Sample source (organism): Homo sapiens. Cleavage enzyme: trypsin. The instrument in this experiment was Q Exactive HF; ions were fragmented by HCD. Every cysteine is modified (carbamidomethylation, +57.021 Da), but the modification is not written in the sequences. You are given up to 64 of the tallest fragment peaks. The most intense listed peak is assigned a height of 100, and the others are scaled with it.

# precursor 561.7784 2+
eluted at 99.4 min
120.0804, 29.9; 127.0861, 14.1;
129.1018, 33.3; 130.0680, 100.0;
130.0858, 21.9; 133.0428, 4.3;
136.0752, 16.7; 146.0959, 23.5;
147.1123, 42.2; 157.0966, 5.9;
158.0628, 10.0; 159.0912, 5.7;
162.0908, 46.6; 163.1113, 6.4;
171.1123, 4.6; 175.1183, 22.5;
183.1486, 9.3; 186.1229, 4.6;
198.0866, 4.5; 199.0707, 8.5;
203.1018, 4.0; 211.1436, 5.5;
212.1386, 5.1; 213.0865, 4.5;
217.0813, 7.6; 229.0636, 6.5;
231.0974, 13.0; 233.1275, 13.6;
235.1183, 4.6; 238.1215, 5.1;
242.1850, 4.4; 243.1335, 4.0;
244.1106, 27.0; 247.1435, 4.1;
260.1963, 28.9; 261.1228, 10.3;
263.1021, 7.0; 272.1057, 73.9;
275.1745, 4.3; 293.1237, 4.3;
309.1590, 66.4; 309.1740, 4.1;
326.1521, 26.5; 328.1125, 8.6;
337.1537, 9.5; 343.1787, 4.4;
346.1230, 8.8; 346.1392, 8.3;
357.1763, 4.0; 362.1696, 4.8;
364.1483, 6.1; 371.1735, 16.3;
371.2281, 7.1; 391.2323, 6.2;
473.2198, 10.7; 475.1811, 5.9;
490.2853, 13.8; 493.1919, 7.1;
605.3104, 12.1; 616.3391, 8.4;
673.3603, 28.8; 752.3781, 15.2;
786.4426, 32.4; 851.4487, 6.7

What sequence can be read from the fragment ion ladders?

The uncharged mass of the precursor at m/z 561.7784 (2+) is 1121.542 Da.

Here is the y series, read from the C-terminus and starting from water plus a proton (19.018):
y1 147.1123: +128.0945 = K
y2 260.1963: +113.0840 = L/I
y4 490.2853: +230.0890 = possibly E + T, or M + V
y5 605.3104: +115.0251 = D
y6 752.3781: +147.0677 = F
y7 851.4487: +99.0706 = V
End of the y ladder to MH+: 271.10 = an unread stretch

b series, N-terminal end first, starting from the mass of a proton (1.007):
b1 158.0628: +157.0555 = M with the terminal +26.02
b2 272.1057: +114.0429 = N
b3 371.1735: +99.0678 = V

Together the steps give (+26.02)-MNVFD<gap 230.0890>LK, with each open stretch written as its mass. L stands for leucine or isoleucine, which have the same mass.

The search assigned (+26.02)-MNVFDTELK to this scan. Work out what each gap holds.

The gap of 230.0890 is TE, calculated 230.090.
Its calculated mass is 1121.543 Da, and the precursor gives 1121.542.

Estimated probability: 0.90
Peak identities:
  130.0680 a1
  272.1057 b2
  147.1123 y1
  129.1018 y1-H2O
  120.0804 F immonium
  260.1963 y2
  244.1106 a2
  130.0858 y1-NH3
  371.1735 b3
  752.3781 y6
  490.2853 y4
  231.0974 internal TE
  605.3104 y5
  158.0628 b1
  346.1230 internal DTE
  328.1125 internal DTE-H2O
  199.0707 internal DT-H2O
  346.1392 internal FDT-H2O
  217.0813 internal DT
  371.2281 y3-H2O
  493.1919 internal FDTE
  263.1021 internal FD
  851.4487 y7
  364.1483 internal FDT
  362.1696 internal VFD
  213.0865 internal TE-H2O
  242.1850 y2-H2O
  343.1787 a3
  247.1435 internal VF
  243.1335 internal EL
  203.1018 internal TE-CO